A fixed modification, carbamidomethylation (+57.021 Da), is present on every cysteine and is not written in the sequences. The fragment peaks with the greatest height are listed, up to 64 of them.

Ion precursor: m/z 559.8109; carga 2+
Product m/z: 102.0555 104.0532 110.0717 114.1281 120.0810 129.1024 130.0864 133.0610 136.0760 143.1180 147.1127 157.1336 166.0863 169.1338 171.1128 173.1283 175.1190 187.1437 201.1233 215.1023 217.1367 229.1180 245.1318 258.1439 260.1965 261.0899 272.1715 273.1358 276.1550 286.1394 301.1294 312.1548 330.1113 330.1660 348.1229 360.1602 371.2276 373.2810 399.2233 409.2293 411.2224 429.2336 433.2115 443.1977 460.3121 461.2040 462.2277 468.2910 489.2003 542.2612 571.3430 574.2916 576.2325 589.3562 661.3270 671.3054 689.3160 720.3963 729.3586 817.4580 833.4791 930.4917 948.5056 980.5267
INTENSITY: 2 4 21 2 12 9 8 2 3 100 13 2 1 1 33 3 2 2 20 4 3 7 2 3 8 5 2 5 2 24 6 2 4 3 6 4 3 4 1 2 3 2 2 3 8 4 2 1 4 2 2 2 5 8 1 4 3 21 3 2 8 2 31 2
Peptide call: AVDIMESLLK
Estimated probability: 0.99
Not ruled out: none found
Modifications: none
Formula: C49H87N11O16S
Explained intensity: 78%
Bonds covered: 8 of 9
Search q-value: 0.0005
Residues the ladder does not order: A1-V2
Fragment assignments: 102.0555 is imm(E) | 104.0532 is imm(M) | 129.1024 is y1-18 | 130.0864 is y1-17 | 143.1180 is a2 | 147.1127 is y1 | 171.1128 is b2 | 173.1283 is int. SL-28 | 201.1233 is int. SL | 215.1023 is int. VD | 217.1367 is int. IM-28 | 229.1180 is int. DI | 245.1318 is int. IM | 258.1439 is a3 | 260.1965 is y2 | 261.0899 is int. ME | 286.1394 is b3 | 312.1548 is int. ESL-18 | 330.1113 is int. MES-18 | 330.1660 is int. ESL | 348.1229 is int. MES | 360.1602 is int. DIM | 371.2276 is a4 | 373.2810 is y3 | 399.2233 is b4 | 460.3121 is y4 | 461.2040 is int. IMES | 489.2003 is int. DIME | 571.3430 is y5-18 | 589.3562 is y5 | 720.3963 is y6 | 833.4791 is y7 | 930.4917 is y8-18 | 948.5056 is y8

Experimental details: Enzymatic digestion was performed using trypsin. Measured on Q Exactive HF (HCD).